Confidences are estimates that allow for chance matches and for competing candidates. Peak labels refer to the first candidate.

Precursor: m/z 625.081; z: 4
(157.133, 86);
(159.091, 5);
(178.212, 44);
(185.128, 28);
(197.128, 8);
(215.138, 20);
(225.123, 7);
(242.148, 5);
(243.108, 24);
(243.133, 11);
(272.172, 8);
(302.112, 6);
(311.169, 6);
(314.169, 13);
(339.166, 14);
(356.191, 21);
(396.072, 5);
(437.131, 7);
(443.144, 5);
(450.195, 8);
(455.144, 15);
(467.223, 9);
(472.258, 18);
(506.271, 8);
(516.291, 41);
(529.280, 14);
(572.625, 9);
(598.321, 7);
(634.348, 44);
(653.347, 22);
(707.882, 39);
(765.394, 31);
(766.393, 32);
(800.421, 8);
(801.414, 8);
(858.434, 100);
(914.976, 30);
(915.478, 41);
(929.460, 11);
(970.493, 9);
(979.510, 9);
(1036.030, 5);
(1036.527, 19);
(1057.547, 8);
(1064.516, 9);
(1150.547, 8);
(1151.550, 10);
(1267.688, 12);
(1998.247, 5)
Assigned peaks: 272.172 y(2), 516.291 y(4), 653.347 y(5), 800.421 y(6), 929.460 y(7), 1057.547 y(8), 529.280 y(8) 2+, 1267.688 y(10), 634.348 y(10) 2+, 707.882 y(11) 2+, 472.258 y(11) 3+, 765.394 y(12) 2+, 858.434 y(13) 2+, 572.625 y(13) 3+, 914.976 y(14) 2+, 1036.030 y(16) 2+, 185.128 b(2), 314.169 b(3), 970.493 y(15)-NH3 2+, 157.133 a(2), 215.138 int(IE-CO), 225.123 int(IE-H2O), 242.148 int(QI), 243.108 int(NQ), 243.133 int(IE), 302.112 int(WD), 356.191 int(LNQ), 159.091 immonium W, 915.478 y(14) 2+ iso1
Best candidate: AIELNQIWDFPIKEFHPFPR [near certain]
PTMs: none; Chemical formula: C121H173N29O29; Explained intensity: 74%; Bonds covered: 14 of 19; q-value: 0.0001; Protein match: Methanol:N,N-dimethyl-4-nitrosoaniline oxidoreductase (MSMEI_6081, I7GAD7); Location: 2-21; Taxon: Mycolicibacterium smegmatis; Observed mass: 2496.295 Da; Residues the ladder does not order: A1-I2, N5-Q6, P11-I12, P17-F18, P19-R20

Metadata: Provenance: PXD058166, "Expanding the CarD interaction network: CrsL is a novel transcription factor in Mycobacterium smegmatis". Sampled organism(s): Mycolicibacterium smegmatis. Sample conditions: material: cells; genotype: ApeB-FLAG; treatment: anhydrotetracycline induction; dose: 10 ng/mL anhydrotetracycline; time: stationary phase (24 h); medium: Middlebrook 7H9 with 0.2% glycerol and 0.05% Tween 80; extract: anti-FLAG immunoprecipitation eluate. Digestion enzyme: trypsin. Acquisition: HCD on Orbitrap Fusion Lumos.